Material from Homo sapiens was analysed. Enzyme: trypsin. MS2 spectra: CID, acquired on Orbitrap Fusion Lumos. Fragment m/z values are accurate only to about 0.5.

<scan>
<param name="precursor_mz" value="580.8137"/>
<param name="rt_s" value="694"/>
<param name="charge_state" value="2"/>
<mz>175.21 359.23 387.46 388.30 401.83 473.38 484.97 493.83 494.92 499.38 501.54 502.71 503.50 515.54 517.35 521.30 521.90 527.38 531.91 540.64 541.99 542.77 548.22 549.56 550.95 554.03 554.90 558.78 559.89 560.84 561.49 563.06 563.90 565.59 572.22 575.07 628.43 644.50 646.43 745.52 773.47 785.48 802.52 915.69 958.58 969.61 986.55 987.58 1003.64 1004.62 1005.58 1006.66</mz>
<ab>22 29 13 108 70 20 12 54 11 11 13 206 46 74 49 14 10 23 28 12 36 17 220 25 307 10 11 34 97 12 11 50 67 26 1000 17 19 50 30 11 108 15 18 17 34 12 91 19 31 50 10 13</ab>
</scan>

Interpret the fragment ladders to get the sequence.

A precursor at m/z 580.8137 with charge 2+ means a neutral mass of 1159.613 Da.

Here is the y series, read from the C-terminus and starting from water plus a proton (19.018):
y1 175.21: +156.19 = R
y ion 388.30: +213.09 = a gap that could be G + R, or N + V
y ion 517.35: +129.05 = E
y ion 646.43: +129.08 = E
Spacing between the final y ion and MH+: 514.19 = a gap that could be E + R, or V + W, after taking off the terminal +229.16

b series, N-terminal residue first, counted from a proton (1.007):
b1 359.23: +358.22 = E with the terminal +229.16
b2 515.54: +156.31 = R
b3 644.50: +128.96 = E
b4 773.47: +128.97 = E
b ion 986.55: +213.08 = a gap that could be G + R, or N + V
Beyond the last b ion, up to the whole peptide (MH+, less water): 156.06 = R

The steps fix (tmt)-EREE[213.08]R, where a mass stands for residues that they leave open.

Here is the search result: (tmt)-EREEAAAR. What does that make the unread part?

AAA accounts for the 213.08 gap (calc. 213.111).
Whole peptide: calculated 1159.615 Da, measured 1159.613.

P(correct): 0.99
What each peak is: y1 at 175.21; y4 at 388.30; y5 at 517.35; y6 at 646.43; y7^2 at 401.83; b1 at 359.23; b2 at 515.54; b3 at 644.50; b4 at 773.47; b7 at 986.55; b7^2 at 493.83; a7 at 958.58; parent-H2O^2 at 572.22; b7 isotope at 987.58